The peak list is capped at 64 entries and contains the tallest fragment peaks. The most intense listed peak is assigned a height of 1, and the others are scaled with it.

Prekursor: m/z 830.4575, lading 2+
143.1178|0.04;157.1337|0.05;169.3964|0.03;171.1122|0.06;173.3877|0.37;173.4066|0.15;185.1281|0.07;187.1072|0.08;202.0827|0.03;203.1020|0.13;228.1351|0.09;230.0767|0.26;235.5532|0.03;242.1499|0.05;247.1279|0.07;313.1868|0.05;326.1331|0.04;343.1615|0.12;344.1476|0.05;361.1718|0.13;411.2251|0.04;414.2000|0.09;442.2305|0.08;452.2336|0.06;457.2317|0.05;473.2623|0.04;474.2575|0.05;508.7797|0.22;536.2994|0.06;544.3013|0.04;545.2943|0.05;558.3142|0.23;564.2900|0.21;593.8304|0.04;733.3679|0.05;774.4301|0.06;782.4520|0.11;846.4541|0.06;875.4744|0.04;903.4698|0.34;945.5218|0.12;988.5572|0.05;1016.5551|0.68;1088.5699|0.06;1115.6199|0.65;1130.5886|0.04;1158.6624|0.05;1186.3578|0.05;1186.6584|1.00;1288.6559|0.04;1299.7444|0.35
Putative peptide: AVAAGGHPIEIVAINDL
Conf.: secure
PTMs: none | Molecular formula: C74H122N20O23 | Monoisotopic mass: 1658.8992 Da | Error: +0.8 ppm | Share of listed intensity explained: 77% | Cleavages seen: 11 of 16 | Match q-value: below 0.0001 | Protein: Glyceraldehyde-3-phosphate dehydrogenase 2 (gap2, A0A0D8FX59) | Protein positions: 20-36 | Protein's organism: Ferrimicrobium acidiphilum | Order not shown by the fragments: A1-V2, G5-H7, P8-I9, D16-L17
Peak identities:
y2	247.1279
y3	361.1718
y4	474.2575
y5	545.2943
b2	171.1122
b3	242.1499
b4	313.1868
b7	564.2900
b9	774.4301
b10	903.4698
b10^2	452.2336
b11	1016.5551
b11^2	508.7797
b12	1115.6199
b12^2	558.3142
b13	1186.6584
b13^2	593.8304
b14	1299.7444
y3-H2O	343.1615
y3-NH3	344.1476
y4-NH3	457.2317
a2	143.1178
a10	875.4744
a11	988.5572
a13	1158.6624
int. AI-CO	157.1337
int. AI	185.1281
int. ND-CO	202.0827
int. IN	228.1351
int. ND	230.0767
int. AIND	414.2000

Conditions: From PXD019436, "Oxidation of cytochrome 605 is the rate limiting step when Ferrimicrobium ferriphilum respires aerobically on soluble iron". organism=Ferrimicrobium acidiphilum DSM 19497. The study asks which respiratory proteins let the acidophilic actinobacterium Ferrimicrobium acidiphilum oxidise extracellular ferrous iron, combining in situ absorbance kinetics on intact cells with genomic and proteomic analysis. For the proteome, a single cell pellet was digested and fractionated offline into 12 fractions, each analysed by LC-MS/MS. Experimental condition: run type: fraction series; strain: DSM 19497; material: cells; fraction: basic reverse phase fraction 09. The digest was prepared with trypsin. Fragmentation: HCD; instrument: Orbitrap Fusion.